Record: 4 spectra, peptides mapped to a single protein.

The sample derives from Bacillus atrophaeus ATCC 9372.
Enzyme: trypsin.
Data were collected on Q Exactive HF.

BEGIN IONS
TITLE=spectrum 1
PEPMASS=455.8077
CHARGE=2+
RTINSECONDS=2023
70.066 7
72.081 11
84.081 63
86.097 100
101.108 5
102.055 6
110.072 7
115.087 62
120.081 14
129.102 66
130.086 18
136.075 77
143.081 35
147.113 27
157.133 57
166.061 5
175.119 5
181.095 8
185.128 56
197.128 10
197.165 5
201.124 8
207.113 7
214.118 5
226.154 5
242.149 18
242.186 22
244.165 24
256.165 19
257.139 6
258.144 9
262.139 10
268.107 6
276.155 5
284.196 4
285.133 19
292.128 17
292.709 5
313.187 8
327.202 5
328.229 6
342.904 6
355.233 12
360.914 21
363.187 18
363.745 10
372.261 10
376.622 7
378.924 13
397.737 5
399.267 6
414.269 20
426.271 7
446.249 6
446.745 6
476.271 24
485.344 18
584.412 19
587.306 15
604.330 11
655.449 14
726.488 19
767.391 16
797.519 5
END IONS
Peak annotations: 70.07 (imm(P)); 72.08 (imm(V)); 84.08 (imm(K-NH3)); 86.10 (imm(L/I)); 101.11 (imm(K)); 129.10 (y_1-H2O); 130.09 (y_1-NH3); 147.11 (y_1); 157.13 (a_2); 185.13 (b_2); 214.12 (AAA internal); 226.15 (y_2-H2O); 242.15 (AAV internal); 242.19 (LK internal); 244.17 (y_2); 256.17 (b_3); 284.20 (y_5-NH3++); 292.71 (y_5++); 313.19 (AAAV internal); 327.20 (b_4); 328.23 (y_6++); 355.23 (y_3-NH3); 363.75 (y_7++); 372.26 (y_3); 399.27 (y_8++); 426.27 (b_5); 485.34 (y_4); 584.41 (y_5); 655.45 (y_6); 726.49 (y_7); 797.52 (y_8)
Ranked matches: {"LAAAVLKPK": "near certain, 99%"}
Further peaks fit a co-eluting peptide: AAYQLSEK (2+, m/z 455.24): 143.08 (b_2); 276.16 (y_2); 363.19 (y_3); 476.27 (y_4); 604.33 (y_5); 767.39 (y_6)

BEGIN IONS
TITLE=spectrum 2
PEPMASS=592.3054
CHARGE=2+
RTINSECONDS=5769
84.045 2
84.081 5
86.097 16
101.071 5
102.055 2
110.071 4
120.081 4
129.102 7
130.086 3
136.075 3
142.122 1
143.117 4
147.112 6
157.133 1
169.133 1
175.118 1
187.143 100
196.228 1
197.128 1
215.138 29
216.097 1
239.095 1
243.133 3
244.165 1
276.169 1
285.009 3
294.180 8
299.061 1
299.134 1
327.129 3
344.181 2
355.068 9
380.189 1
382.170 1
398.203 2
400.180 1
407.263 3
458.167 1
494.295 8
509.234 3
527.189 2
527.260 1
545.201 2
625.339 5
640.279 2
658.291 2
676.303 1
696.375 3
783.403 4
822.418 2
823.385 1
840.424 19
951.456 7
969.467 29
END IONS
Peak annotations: 84.05 (imm(E-H2O)); 84.08 (imm(K-NH3)); 86.10 (imm(L/I)); 102.06 (imm(E)); 120.08 (imm(F)); 129.10 (y_1-H2O); 130.09 (y_1-NH3); 147.11 (y_1); 187.14 (a_2); 197.13 (b_2-H2O); 215.14 (b_2); 216.10 (GSA internal); 243.13 (LE internal); 276.17 (y_2-H2O); 294.18 (y_2); 344.18 (b_3); 407.26 (y_3); 494.30 (y_4); 625.34 (y_5); 696.38 (y_6); 783.40 (y_7); 822.42 (y_8-H2O); 840.42 (y_8); 951.46 (y_9-H2O); 969.47 (y_9)
Ranked matches: {"TLEGSAMSIFK": "near certain, 99%"}

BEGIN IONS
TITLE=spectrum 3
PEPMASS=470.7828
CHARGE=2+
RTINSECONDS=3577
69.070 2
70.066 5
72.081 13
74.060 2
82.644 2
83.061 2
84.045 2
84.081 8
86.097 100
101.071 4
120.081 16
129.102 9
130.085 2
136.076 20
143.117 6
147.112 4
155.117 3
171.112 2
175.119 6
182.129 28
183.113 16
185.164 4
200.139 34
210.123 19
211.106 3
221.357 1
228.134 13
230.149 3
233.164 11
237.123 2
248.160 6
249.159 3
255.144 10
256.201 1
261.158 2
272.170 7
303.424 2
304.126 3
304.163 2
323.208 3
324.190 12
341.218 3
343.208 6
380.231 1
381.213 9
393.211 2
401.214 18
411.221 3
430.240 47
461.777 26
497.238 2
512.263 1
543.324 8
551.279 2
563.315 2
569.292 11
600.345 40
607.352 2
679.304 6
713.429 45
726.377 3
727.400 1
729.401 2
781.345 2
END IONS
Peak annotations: 70.07 (imm(P)); 72.08 (imm(V)); 84.05 (imm(Q-NH3)); 86.10 (imm(L/I)); 101.07 (a_1); 143.12 (LG-CO internal); 171.11 (LG internal); 175.12 (y_1); 200.14 (a_2); 210.12 (b_2-H2O); 211.11 (b_2-NH3); 228.13 (b_2); 255.14 (y_2-NH3); 272.17 (y_2); 323.21 (b_3-H2O); 324.19 (b_3-NH3); 341.22 (b_3); 343.21 (y_3); 380.23 (b_4-H2O); 381.21 (b_4-NH3); 430.24 (y_4); 461.78 (prec-H2O++); 543.32 (y_5); 600.35 (y_6); 713.43 (y_7)
Ranked matches: {"QVLGISAPR": "near certain, 99%"}

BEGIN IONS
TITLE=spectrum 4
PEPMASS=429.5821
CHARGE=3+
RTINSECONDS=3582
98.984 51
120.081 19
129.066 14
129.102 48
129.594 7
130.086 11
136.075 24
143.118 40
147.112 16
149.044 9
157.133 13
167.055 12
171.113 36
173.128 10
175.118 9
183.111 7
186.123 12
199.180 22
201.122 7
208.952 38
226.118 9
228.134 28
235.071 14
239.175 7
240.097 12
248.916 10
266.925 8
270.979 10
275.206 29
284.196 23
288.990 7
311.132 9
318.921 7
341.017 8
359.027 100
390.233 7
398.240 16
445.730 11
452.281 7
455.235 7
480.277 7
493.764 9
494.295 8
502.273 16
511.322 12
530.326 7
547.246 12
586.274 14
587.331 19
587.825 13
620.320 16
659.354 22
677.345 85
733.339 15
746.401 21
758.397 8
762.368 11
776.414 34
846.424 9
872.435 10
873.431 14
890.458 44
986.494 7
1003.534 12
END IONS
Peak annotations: 129.10 (y_1-H2O); 129.59 (y_2-NH3++); 130.09 (y_1-NH3); 143.12 (a_2); 147.11 (y_1); 171.11 (b_2); 228.13 (LN internal); 275.21 (y_2); 284.20 (b_3); 390.23 (y_3); 398.24 (GLLN internal); 445.73 (y_8++); 493.76 (y_9-NH3++); 494.30 (b_5-NH3); 502.27 (y_9++); 511.32 (b_5); 587.33 (y_11++); 620.32 (y_5); 677.35 (y_6); 758.40 (y_7-H2O); 776.41 (y_7); 872.44 (y_8-H2O); 873.43 (y_8-NH3); 890.46 (y_8); 1003.53 (y_9)
Ranked matches: {"IGLLNVGTEDKK": "near certain, 99%"}

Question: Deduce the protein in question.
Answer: Phosphate acyltransferase (plsX, A0ABM5LW59).

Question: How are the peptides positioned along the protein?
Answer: QVLGISAPR (164-172), IGLLNVGTEDKK (173-184), TLEGSAMSIFK (233-243), LAAAVLKPK (257-265).

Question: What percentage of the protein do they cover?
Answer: The covered part amounts to 41 of 332 residues (12%).